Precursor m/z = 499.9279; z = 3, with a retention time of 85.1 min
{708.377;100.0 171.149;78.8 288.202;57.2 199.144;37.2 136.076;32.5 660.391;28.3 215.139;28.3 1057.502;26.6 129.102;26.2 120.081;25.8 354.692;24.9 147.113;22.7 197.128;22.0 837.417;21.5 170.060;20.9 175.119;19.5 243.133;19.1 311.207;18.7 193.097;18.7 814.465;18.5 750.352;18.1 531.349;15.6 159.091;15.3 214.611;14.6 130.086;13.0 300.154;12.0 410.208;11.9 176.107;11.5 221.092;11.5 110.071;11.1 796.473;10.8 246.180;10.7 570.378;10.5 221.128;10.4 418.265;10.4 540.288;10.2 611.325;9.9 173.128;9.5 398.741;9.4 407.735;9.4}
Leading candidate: VVLEGYEPAHDLR, 0.99
Elemental formula: C67H104N18O21
Mass error: -0.3 ppm
Bonds covered: 8 of 12
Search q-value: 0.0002
Matched peaks: [(708.38, "y(6)"), (171.15, "a(2)"), (288.20, "y(2)"), (199.14, "b(2)"), (136.08, "Y immonium"), (215.14, "int LE-CO"), (1057.50, "y(9)"), (354.69, "y(6)^2"), (837.42, "y(7)"), (175.12, "y(1)"), (243.13, "int LE"), (193.10, "int GY-CO"), (300.15, "int LEG"), (410.21, "y(7)-H2O^2"), (221.09, "int GY"), (110.07, "H immonium"), (540.29, "y(4)"), (611.33, "y(5)")]

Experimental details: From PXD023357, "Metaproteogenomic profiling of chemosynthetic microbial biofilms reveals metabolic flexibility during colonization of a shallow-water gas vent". Protease used: trypsin.